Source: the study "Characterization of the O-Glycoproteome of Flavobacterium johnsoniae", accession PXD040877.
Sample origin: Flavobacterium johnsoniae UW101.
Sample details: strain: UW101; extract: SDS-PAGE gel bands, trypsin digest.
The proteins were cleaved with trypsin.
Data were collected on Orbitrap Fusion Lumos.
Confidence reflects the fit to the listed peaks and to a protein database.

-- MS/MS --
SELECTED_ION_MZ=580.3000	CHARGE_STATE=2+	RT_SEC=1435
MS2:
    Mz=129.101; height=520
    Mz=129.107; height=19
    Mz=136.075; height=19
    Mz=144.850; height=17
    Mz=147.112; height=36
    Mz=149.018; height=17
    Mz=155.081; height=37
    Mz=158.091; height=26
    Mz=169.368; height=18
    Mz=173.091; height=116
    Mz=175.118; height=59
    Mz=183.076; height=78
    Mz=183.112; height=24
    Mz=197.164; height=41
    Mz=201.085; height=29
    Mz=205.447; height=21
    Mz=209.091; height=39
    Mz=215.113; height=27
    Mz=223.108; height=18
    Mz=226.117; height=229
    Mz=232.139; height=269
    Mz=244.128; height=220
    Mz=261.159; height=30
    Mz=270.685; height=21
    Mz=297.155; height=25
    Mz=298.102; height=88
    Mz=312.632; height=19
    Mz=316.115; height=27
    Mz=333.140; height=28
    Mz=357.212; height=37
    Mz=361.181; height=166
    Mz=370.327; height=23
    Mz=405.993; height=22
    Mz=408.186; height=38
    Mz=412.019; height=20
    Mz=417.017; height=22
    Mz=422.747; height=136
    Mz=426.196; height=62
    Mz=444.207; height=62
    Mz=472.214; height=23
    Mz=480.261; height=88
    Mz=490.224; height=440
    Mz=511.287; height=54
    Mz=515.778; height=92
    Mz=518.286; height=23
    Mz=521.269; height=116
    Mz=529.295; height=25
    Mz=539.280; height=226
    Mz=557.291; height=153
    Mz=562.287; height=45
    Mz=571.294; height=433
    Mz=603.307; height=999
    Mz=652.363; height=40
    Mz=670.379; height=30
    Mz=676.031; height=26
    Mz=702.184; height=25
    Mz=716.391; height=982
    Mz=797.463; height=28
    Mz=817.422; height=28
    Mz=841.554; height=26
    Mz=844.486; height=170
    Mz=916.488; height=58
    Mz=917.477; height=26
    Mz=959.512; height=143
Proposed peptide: EADKLIEEGR - 0.99
Mods: none | Theoretical neutral mass: 1158.5881 Da | Precursor error: -2.3 ppm | Cleavages seen: 9 of 9 | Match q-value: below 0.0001 | From protein: Pseudouridine synthase (Fjoh_0236, A5FNF2) | Organism: Flavobacterium johnsoniae | Residues the ladder does not order: none
Annotated peaks: [(158.091, "y1-NH3"), (173.091, "a2"), (175.118, "y1"), (183.076, "b2-H2O"), (201.085, "b2"), (215.113, "y2-NH3"), (232.139, "y2"), (244.128, "int(DK)"), (298.102, "b3-H2O"), (316.115, "b3"), (357.212, "int(DKL)"), (361.181, "y3"), (422.747, "y7(2+)"), (426.196, "b4-H2O"), (444.207, "b4"), (472.214, "y4-H2O"), (480.261, "y8(2+)"), (490.224, "y4"), (515.778, "y9(2+)"), (529.295, "a5"), (539.280, "b5-H2O"), (557.291, "b5"), (571.294, "prec-H2O(2+)"), (603.307, "y5"), (652.363, "b6-H2O"), (670.379, "b6"), (716.391, "y6"), (844.486, "y7"), (959.512, "y8")]